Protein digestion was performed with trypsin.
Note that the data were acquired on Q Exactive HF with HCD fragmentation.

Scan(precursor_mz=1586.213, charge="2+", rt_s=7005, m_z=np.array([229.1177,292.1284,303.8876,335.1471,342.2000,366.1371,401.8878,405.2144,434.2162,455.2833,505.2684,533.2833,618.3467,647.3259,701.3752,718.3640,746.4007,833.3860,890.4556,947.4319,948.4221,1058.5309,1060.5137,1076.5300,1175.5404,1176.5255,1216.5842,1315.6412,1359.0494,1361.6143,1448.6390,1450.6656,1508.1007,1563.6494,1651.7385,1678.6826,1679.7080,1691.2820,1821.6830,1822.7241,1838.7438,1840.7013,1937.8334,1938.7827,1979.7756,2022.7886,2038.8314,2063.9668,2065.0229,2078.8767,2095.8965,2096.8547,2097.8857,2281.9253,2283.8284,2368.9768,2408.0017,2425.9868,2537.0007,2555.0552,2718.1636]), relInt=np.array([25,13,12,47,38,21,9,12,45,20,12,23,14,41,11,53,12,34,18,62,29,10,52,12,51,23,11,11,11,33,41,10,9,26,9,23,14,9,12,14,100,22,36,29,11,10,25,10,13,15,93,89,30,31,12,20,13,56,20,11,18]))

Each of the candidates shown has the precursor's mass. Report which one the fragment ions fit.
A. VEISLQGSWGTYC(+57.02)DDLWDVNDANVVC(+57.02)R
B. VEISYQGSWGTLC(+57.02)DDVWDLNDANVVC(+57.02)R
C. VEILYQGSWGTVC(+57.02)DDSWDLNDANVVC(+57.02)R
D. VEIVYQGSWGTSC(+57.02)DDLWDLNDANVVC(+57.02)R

C, sequence VEILYQGSWGTVC(+57.02)DDSWDLNDANVVC(+57.02)R.

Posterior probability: 99%
Peaks accounted for:
b2: 229.1177
YQ internal: 292.1284
y2: 335.1471
b3: 342.2000
y3: 434.2162
b4: 455.2833
y4: 533.2833
b5: 618.3467
y5: 647.3259
y6: 718.3640
b6: 746.4007
y7: 833.3860
b8: 890.4556
y8: 947.4319
b9-H2O: 1058.5309
y9: 1060.5137
b9: 1076.5300
y10: 1175.5404
b11-H2O: 1216.5842
b12-H2O: 1315.6412
y23²⁺: 1359.0494
y11: 1361.6143
y12: 1448.6390
y13: 1563.6494
y14: 1678.6826
y15-NH3: 1821.6830
y15: 1838.7438
y17: 2038.8314
y18: 2095.8965
y19: 2281.9253
y20: 2368.9768
y21-H2O: 2408.0017
y21: 2425.9868
y22-NH3: 2537.0007